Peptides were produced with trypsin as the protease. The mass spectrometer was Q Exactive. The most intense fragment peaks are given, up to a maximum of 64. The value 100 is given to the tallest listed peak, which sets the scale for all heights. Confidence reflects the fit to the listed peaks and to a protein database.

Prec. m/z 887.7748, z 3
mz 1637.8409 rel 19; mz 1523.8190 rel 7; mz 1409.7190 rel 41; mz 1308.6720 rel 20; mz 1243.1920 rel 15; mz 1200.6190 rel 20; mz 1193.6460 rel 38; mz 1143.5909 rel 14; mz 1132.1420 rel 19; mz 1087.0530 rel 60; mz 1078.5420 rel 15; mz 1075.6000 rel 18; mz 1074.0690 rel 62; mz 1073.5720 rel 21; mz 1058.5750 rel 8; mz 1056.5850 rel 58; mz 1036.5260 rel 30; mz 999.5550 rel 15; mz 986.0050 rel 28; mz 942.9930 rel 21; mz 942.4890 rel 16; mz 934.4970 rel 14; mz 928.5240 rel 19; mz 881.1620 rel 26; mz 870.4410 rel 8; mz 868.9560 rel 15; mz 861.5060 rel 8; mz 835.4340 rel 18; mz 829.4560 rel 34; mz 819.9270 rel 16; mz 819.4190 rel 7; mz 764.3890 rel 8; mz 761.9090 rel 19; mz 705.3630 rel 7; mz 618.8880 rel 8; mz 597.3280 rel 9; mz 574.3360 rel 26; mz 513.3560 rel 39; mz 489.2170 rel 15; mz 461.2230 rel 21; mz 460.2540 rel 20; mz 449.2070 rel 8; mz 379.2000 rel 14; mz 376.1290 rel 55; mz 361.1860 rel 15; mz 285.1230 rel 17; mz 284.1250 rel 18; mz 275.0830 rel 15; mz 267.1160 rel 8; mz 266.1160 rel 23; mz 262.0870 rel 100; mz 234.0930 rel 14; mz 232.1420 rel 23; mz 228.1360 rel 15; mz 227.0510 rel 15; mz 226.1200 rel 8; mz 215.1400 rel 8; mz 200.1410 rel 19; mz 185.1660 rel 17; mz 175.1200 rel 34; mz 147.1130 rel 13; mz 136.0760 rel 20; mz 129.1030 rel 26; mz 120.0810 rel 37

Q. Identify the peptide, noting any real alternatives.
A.
1. TC(+57.02)NITTSFVDITDHGAVANAIVEGR (secure)

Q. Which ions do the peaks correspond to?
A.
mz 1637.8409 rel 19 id y16; mz 1523.8190 rel 7 id none; mz 1409.7190 rel 41 id y14; mz 1308.6720 rel 20 id y13; mz 1243.1920 rel 15 id none; mz 1200.6190 rel 20 id y23++; mz 1193.6460 rel 38 id y12; mz 1143.5909 rel 14 id y22++; mz 1132.1420 rel 19 id none; mz 1087.0530 rel 60 id y21++; mz 1078.5420 rel 15 id y21-NH3++; mz 1075.6000 rel 18 id none; mz 1074.0690 rel 62 id none; mz 1073.5720 rel 21 id none; mz 1058.5750 rel 8 id none; mz 1056.5850 rel 58 id y11; mz 1036.5260 rel 30 id y20++; mz 999.5550 rel 15 id y10; mz 986.0050 rel 28 id y19++; mz 942.9930 rel 21 id y18++ 13C; mz 942.4890 rel 16 id y18++; mz 934.4970 rel 14 id none; mz 928.5240 rel 19 id y9; mz 881.1620 rel 26 id none; mz 870.4410 rel 8 id none; mz 868.9560 rel 15 id y17++; mz 861.5060 rel 8 id none; mz 835.4340 rel 18 id none; mz 829.4560 rel 34 id y8; mz 819.9270 rel 16 id none; mz 819.4190 rel 7 id y16++; mz 764.3890 rel 8 id none; mz 761.9090 rel 19 id y15++; mz 705.3630 rel 7 id y14++; mz 618.8880 rel 8 id none; mz 597.3280 rel 9 id y12++; mz 574.3360 rel 26 id none; mz 513.3560 rel 39 id none; mz 489.2170 rel 15 id b4; mz 461.2230 rel 21 id a4; mz 460.2540 rel 20 id y4; mz 449.2070 rel 8 id internal SFVD; mz 379.2000 rel 14 id none; mz 376.1290 rel 55 id b3; mz 361.1860 rel 15 id y3; mz 285.1230 rel 17 id none; mz 284.1250 rel 18 id none; mz 275.0830 rel 15 id internal C(+57.02)N; mz 267.1160 rel 8 id none; mz 266.1160 rel 23 id none; mz 262.0870 rel 100 id b2; mz 234.0930 rel 14 id a2; mz 232.1420 rel 23 id y2; mz 228.1360 rel 15 id internal NI; mz 227.0510 rel 15 id none; mz 226.1200 rel 8 id none; mz 215.1400 rel 8 id internal IT; mz 200.1410 rel 19 id internal NI-CO; mz 185.1660 rel 17 id none; mz 175.1200 rel 34 id y1; mz 147.1130 rel 13 id none; mz 136.0760 rel 20 id none; mz 129.1030 rel 26 id none; mz 120.0810 rel 37 id F immonium

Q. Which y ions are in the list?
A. y1, y2, y3, y4, y8, y9, y10, y11, y12, y13, y14, y15, y16, y17, y18, y19, y20, y21, y22 and y23.